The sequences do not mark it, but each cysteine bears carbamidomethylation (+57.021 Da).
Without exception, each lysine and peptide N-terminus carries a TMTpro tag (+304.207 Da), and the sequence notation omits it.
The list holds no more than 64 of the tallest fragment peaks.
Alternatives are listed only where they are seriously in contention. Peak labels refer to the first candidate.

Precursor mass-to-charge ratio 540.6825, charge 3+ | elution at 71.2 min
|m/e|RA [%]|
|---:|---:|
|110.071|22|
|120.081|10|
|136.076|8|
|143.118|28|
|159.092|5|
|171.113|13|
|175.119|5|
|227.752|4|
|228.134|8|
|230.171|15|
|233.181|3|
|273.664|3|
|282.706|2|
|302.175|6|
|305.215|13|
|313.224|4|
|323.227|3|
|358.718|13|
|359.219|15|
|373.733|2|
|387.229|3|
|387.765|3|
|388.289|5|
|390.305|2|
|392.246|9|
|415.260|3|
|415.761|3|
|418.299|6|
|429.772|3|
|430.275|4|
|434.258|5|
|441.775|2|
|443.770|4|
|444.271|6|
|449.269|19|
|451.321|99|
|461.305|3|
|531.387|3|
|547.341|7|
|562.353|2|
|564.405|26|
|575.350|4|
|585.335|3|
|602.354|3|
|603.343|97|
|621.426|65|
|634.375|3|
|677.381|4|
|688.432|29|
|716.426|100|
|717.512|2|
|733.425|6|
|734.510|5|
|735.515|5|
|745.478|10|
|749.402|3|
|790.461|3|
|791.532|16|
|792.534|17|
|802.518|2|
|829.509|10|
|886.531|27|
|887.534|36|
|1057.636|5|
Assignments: 451.321 y1; 564.405 y2; 282.706 y2^2; 621.426 y3; 734.510 y4; 791.532 y5; 392.246 b1; 449.269 b2; 603.343 b4; 716.426 b5; 829.509 b6; 886.531 b7; 585.335 b4-18; 575.350 a4; 688.432 a5; 143.118 GL-28 internal; 171.113 GL internal; 228.134 GLG internal; 305.215 cleaved tag
Best match: SGPGLIGLGIK [almost certain, 99%]
Chemical formula: C62[13C]14H132N14[15N]4O19
Explained intensity: 67%
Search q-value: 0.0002
From protein: Superkiller complex protein 3 (SKIC3, Q6PGP7)
Position in protein: 271-281
Protein's organism: Homo sapiens
Precursor neutral mass: 1619.026 Da
Order not fixed by the main ion series: P3-G4

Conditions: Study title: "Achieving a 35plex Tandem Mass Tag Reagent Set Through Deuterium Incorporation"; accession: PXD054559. Source organism: Homo sapiens. Recorded for this sample: material: cells. The digest was prepared with trypsin. Acquired with HCD fragmentation.